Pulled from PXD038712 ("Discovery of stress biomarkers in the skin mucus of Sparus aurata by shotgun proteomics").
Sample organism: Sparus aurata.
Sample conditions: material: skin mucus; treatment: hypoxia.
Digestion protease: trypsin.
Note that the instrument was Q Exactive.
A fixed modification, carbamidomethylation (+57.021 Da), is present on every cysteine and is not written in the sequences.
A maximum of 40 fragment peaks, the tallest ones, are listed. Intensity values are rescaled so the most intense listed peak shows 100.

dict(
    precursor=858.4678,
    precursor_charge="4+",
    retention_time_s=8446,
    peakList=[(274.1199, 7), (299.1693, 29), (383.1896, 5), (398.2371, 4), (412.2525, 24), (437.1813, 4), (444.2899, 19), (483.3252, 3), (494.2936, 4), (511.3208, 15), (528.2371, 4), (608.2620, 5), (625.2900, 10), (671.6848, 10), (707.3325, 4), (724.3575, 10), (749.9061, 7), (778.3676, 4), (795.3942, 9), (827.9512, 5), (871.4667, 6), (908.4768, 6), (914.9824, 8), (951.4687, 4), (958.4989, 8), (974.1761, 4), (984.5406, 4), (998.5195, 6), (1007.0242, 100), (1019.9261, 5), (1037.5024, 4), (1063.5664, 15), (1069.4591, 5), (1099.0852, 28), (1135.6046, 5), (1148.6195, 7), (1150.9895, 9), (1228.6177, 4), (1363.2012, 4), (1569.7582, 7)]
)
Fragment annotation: 299.1693 is b3+ | 383.1896 is internal-PVAD | 412.2525 is b4+ | 444.2899 is y4+ | 483.3252 is a5+ | 494.2936 is b5-NH3+ | 511.3208 is b5+ | 625.2900 is internal-PVADNQ | 671.6848 is y21+++ | 749.9061 is y15++ | 827.9512 is y17++ | 871.4667 is y18++ | 914.9824 is y19++ | 958.4989 is y20++ | 974.1761 is y30+++ | 984.5406 is y10+ | 998.5195 is y21-NH3++ | 1007.0242 is y21++ | 1063.5664 is y22++ | 1099.0852 is y23++ | 1135.6046 is b11+ | 1148.6195 is y24++
Top candidate: NLALVPVADNQVALPSSSGVGAMVRPVTGADVGIR, 90%
Modifications: none
Chemical formula: C148H252N44O47S
Calculated monoisotopic mass: 3429.8402 Da
Explained intensity: 77%
Bonds covered: 14 of 34
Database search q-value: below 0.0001
Protein match: Syndecan binding protein (syntenin) 2 (sdcbp2, A0A671WV36)
Protein positions: 74-108
Species: Sparus aurata
Precursor neutral mass: 3429.842 Da
Residues whose order the peaks leave open: N1-A3, P6-Q11, G19-V20, G21-R25, P26-D31, V32-R35